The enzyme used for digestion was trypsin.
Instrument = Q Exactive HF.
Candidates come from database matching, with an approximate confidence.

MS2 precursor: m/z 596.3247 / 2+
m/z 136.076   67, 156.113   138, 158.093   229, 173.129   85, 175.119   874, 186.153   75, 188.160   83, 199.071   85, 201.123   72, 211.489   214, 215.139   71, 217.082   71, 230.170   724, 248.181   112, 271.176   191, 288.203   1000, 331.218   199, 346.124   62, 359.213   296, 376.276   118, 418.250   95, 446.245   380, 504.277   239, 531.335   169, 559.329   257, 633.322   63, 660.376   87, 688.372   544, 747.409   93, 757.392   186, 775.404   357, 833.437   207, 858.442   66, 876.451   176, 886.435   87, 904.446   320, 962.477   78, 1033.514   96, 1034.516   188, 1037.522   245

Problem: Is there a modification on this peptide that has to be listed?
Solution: Yes. Modification list: a TMT 6/10/11-plex tag on the N-terminus.

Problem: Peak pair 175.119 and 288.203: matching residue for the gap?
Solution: The gap is 113.084, which matches leucine or isoleucine (L/I), residue mass 113.084.

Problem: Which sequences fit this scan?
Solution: (tmt)-ESIESEIR
Estimated confidence: 99%

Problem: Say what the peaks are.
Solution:
158.093,y1-NH3
173.129,SI-CO internal
175.119,y1
199.071,ES-H2O internal
201.123,SI internal
217.082,ES internal
230.170,intact tag
271.176,y2-NH3
288.203,y2
331.218,a1
346.124,ESE internal
359.213,b1
418.250,a2
446.245,b2
504.277,y4
531.335,a3
559.329,b3
633.322,y5
660.376,a4
688.372,b4
747.409,a5
757.392,b5-H2O
775.404,b5
833.437,y7
876.451,a6
886.435,b6-H2O
904.446,b6

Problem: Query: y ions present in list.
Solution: y1, y2, y4, y5 and y7.

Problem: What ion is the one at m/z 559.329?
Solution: That's b3 at m/z 559.329, in other words the first 3 residues (ESI), charge 1+.